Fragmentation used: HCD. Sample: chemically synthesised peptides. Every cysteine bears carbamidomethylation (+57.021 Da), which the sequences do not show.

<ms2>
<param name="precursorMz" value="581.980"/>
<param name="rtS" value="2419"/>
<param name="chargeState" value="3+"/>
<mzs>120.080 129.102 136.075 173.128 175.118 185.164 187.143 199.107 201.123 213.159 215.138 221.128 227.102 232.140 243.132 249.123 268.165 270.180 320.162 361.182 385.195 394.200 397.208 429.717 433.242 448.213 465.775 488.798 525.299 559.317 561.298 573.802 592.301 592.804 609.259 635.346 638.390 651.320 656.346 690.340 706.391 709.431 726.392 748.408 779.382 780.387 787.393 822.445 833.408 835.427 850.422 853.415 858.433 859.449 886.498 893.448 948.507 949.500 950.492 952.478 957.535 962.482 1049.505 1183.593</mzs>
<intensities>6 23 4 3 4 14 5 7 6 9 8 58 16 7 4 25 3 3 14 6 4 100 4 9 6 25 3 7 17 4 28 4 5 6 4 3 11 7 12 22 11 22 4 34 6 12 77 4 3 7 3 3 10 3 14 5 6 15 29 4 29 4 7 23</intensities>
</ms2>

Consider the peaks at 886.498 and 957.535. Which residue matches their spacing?
The separation is 71.037, consistent with alanine (A) at residue mass 71.037.

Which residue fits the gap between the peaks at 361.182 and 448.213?
Spacing 87.031 -> serine (S), residue mass 87.032.

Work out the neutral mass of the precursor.
1742.918 Da. Working: subtract the proton mass 1.00728 from the m/z, then multiply by 3.

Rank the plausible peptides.
TFAIKPEVAPELSEGR
P(correct): 0.99
Other candidates: none close

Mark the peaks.
m/z 120.080: imm. F
m/z 173.128: int(LS-CO)
m/z 175.118: y1+
m/z 199.107: int(PE-CO)
m/z 201.123: int(LS)
m/z 215.138: int(EL-CO)
m/z 221.128: a2+
m/z 227.102: int(PE)
m/z 232.140: y2+
m/z 243.132: int(EL)
m/z 249.123: b2+
m/z 268.165: int(VAP)
m/z 320.162: b3+
m/z 361.182: y3+
m/z 385.195: y7-H2O++
m/z 394.200: y7++
m/z 397.208: int(PEVA)
m/z 429.717: y8++
m/z 433.242: b4+
m/z 448.213: y4+
m/z 561.298: y5+
m/z 592.301: y11++
m/z 592.804: y11++ M+1
m/z 656.346: y12++
m/z 690.340: y6+
m/z 748.408: y14++
m/z 787.393: y7+
m/z 858.433: y8+
m/z 886.498: b8+
m/z 957.535: b9+
m/z 1183.593: y11+

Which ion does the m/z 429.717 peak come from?
The peak at m/z 429.717 is assigned to y8++, which represents the last 8 residues (APELSEGR), charge 2+.

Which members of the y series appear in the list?
y1, y2, y3, y4, y5, y6, y7, y8, y11, y12 and y14.

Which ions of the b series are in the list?
b2, b3, b4, b8 and b9.